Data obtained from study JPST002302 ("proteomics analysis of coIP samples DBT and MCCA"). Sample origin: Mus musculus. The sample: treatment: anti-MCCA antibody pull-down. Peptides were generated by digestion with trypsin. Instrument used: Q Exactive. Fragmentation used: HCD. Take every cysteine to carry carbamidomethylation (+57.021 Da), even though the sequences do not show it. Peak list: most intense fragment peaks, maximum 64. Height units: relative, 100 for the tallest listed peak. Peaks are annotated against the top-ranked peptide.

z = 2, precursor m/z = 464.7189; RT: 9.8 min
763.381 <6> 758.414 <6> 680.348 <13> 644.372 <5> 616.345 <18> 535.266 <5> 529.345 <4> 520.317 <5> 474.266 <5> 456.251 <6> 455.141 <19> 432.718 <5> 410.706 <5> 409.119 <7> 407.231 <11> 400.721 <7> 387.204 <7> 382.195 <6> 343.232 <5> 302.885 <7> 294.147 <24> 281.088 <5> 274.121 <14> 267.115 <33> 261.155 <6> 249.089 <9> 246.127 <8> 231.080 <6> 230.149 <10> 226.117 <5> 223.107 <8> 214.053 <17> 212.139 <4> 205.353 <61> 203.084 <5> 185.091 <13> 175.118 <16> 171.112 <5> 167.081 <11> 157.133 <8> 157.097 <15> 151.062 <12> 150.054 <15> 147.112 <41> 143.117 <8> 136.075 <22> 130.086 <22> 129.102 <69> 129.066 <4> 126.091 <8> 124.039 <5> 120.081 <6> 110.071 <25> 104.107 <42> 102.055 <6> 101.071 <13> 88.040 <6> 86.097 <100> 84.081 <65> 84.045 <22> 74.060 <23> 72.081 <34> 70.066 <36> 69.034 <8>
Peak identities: 147.112: y1 +K | 294.147: y2 +M[+15.9949] | 407.231: y3 +I | 520.317: y4 +L | 680.348: y5 +C | 249.089: b2 +TM[+15.9949] | 409.119: b3 +C | 129.102: y1-H2O | 130.086: y1-NH3 | 230.149: y2-CH4SO | 343.232: y3-CH4SO | 616.345: y5-CH4SO | 763.381: y6-CH4SO | 185.091: b2-CH4SO | 231.080: b2-H2O | 74.060: a1 | 432.718: p-CH4SO^2 | 387.204: CLI internal | 84.081: imm K-NH3 | 86.097: imm L/I
Ranking:
- TM[+15.9949]CLIM[+15.9949]K, probability 0.99
Calculated mass: 927.4228 Da; Precursor error: +0.5 ppm; Intensity explained: 45%; Cleavages seen: 5 of 6; From protein: Sulfide:quinone oxidoreductase, mitochondrial (Sqor, Q9R112); Location: 359-365; Residues the ladder does not order: T1-M2